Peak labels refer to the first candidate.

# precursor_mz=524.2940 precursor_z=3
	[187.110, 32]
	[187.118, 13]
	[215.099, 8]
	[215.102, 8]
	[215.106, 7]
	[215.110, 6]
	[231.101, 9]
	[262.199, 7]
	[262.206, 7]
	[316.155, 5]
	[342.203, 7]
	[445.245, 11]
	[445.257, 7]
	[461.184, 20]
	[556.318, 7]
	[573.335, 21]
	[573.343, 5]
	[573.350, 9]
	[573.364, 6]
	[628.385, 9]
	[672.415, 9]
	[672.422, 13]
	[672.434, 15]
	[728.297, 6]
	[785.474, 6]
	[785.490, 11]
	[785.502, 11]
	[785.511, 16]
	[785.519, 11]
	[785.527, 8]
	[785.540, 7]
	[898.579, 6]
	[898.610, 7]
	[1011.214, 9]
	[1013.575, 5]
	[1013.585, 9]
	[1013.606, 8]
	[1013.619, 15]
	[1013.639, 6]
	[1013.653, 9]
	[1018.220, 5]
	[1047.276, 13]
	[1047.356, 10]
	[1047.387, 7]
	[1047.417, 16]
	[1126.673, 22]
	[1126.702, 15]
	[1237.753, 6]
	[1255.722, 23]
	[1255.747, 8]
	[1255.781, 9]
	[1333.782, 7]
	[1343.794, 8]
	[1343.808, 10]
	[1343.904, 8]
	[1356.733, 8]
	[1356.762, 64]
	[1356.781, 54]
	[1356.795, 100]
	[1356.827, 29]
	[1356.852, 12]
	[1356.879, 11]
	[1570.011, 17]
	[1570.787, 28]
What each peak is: [(445.257, "y4"), (573.350, "y5"), (672.415, "y6"), (785.502, "y7"), (898.579, "y8"), (1013.606, "y9"), (1126.702, "y10"), (1255.747, "y11"), (1356.781, "y12"), (215.102, "b2"), (316.155, "b3"), (556.318, "y5-NH3"), (187.110, "a2"), (342.203, "IDI internal")]
Peptide call: DVTEIDILVKNRGV (near certain)
Molecular formula: C68H119N19O23
Precursor mass error: -7.9 ppm
Intensity explained: 21%
Bonds covered: 9 of 13
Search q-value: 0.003
Protein: Glycoprotein integral membrane protein 1 (GINM1, Q9NU53)
Protein positions: 148-161
Protein's organism: Homo sapiens

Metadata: Sample origin: Homo sapiens. Experimental condition: run type: fraction series; strain: IHW09072; material: HLA-homozygous B lymphoblastoid cells; medium: RPMI with 15% fetal bovine serum and sodium pyruvate; extract: HLA-DQ-bound peptides (SPVL3 antibody affinity eluate); fraction: RP-HPLC fraction 22. Peptides analyzed as is, no protease digest. The instrument was TripleTOF 5600.